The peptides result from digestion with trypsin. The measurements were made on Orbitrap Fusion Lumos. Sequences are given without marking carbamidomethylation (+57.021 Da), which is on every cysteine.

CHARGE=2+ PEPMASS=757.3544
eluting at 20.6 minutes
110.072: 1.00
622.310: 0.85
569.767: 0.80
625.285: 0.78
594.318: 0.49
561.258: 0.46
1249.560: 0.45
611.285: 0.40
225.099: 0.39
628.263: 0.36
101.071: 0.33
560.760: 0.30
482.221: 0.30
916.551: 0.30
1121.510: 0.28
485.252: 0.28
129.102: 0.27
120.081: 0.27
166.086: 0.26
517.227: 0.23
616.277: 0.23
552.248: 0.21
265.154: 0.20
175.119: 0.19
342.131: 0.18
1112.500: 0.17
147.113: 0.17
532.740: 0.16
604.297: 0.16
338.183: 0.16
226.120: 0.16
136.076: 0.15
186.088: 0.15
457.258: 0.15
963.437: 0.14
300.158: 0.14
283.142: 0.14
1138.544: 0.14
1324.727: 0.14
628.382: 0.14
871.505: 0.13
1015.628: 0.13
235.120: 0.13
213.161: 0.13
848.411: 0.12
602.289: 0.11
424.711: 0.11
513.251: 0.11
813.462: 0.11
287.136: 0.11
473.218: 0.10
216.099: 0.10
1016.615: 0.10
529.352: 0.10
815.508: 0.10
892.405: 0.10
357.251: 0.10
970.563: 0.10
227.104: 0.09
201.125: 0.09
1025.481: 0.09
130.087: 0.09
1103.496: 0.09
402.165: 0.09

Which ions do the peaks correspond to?
- y1, 166.086
- y2, 265.154
- y8, 892.405
- b2, 225.099
- b3, 338.183
- b4, 485.252
- b5, 622.310
- b7, 848.411
- b7++, 424.711
- b8, 963.437
- b8++, 482.221
- b9++, 532.740
- b10, 1121.510
- b10++, 561.258
- b11, 1249.560
- b11++, 625.285
- b5-H2O, 604.297
- b8-H2O++, 473.218
- b10-H2O, 1103.496
- b10-H2O++, 552.248
- b11-H2O++, 616.277
- a4, 457.258
- a5, 594.318
- internal-GQ, 186.088
- internal-SL, 201.125
- internal-PE, 227.104
- internal-HP, 235.120
- internal-TGQ, 287.136
- internal-PED, 342.131
- internal-DTGQ, 402.165
- internal-PEDTGQ, 628.263
- immonium Q, 101.071
- immonium H, 110.072
- immonium F, 120.081

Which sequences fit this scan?
1. HSLFHPEDTGQVF 0.99

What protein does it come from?
Prostate-specific antigen (KLK3, P07288), residues 78 to 90.

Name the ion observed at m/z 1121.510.
Ion b10 is the peak at m/z 1121.510: the first 10 residues (HSLFHPEDTG), charge 1+.